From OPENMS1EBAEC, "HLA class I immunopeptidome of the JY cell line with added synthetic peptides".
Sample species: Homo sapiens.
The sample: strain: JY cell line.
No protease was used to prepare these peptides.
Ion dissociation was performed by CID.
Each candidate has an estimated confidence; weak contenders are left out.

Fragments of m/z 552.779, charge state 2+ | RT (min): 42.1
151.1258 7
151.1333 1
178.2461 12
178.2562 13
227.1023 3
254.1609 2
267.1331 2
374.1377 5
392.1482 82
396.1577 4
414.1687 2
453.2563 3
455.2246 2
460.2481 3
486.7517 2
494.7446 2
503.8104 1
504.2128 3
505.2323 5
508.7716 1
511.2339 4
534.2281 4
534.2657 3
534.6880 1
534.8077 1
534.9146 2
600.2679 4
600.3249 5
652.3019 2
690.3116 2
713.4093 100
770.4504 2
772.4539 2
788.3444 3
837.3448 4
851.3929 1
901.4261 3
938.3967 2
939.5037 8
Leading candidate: RPAQFLPEM(+15.99) (99%)
Mods: oxidation on M9
Taxon: Homo sapiens
Precursor neutral mass: 1103.543 Da
Residues the ladder does not order: R1-P2, A3-Q4, P7-E8
Assignments: y(3) 392.1482 | y(4) 505.2323 | y(5) 652.3019 | y(7) 851.3929 | b(2) 254.1609 | b(4) 453.2563 | b(5) 600.3249 | b(6) 713.4093 | b(8) 939.5037 | y(3)-H2O 374.1377 | internal PE 227.1023